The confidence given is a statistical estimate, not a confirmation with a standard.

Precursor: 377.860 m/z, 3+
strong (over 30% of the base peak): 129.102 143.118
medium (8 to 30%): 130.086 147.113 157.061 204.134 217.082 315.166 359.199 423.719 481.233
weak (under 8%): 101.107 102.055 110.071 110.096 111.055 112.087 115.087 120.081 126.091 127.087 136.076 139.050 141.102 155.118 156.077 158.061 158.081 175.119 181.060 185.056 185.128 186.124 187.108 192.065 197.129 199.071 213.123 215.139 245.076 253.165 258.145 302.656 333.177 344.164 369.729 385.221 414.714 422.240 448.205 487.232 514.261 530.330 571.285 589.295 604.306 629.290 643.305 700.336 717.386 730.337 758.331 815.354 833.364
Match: [+57.0215]-LDELRDEGK
P(correct): 0.90
Competing matches: -
Mods: carbamidomethylation on the N-terminus
Formula: C46H78N14O19
Intensity explained: 71%
Protein: Albumin (ALB, P02768)
Residues: 206-214
Neutral mass: 1130.558 Da
Annotation: 147.113 y1, 204.134 y2, 333.177 y3, 448.205 y4, 604.306 y5, 302.656 y5(2+), 717.386 y6, 359.199 y6(2+), 423.719 y7(2+), 481.233 y8(2+), 129.102 y1-H2O, 130.086 y1-NH3, 186.124 y2-H2O, 187.108 y2-NH3, 315.166 y3-H2O, 414.714 y7-H2O(2+), 143.118 a1, 258.145 a2, 217.082 int. DE-CO, 245.076 int. DE, 385.221 int. LRD, 514.261 int. DELR, 101.107 Imm-K, 102.055 Imm-E, 112.087 Imm-R-NH3

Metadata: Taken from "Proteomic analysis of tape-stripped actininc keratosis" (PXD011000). Organism(s): Homo sapiens. Experimental condition: material: skin stratum corneum (tape strip); clinical group: actinic keratosis lesion. The peptides result from digestion with trypsin. Instrument: Q Exactive, HCD.